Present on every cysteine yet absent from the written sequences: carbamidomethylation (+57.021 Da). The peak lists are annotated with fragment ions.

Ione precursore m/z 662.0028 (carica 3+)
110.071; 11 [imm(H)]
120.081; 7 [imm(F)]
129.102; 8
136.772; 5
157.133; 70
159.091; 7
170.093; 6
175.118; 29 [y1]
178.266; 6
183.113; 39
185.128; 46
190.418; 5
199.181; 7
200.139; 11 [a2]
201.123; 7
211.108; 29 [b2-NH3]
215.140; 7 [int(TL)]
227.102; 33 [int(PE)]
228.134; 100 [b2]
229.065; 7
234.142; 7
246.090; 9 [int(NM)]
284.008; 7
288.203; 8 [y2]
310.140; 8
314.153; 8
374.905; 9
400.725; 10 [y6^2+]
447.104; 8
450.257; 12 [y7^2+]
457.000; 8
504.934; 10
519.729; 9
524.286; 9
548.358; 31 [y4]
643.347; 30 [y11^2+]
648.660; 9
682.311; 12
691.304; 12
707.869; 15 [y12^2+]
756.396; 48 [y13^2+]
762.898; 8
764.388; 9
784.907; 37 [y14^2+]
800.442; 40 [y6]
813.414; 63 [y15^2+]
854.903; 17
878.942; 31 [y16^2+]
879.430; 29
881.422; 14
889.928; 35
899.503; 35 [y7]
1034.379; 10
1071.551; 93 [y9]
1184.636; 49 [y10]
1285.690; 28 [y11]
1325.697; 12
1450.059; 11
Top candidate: LNMGGPETLGDVHDFLLR (prob. 99%)
Modifications: none; Theoretical neutral mass: 1982.9884 Da; Precursor mass error: -0.9 ppm; Taxon: Homo sapiens; Measured neutral mass: 1982.987 Da

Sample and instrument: Sampled organism(s): Homo sapiens. The technique used to fragment the peptides was HCD.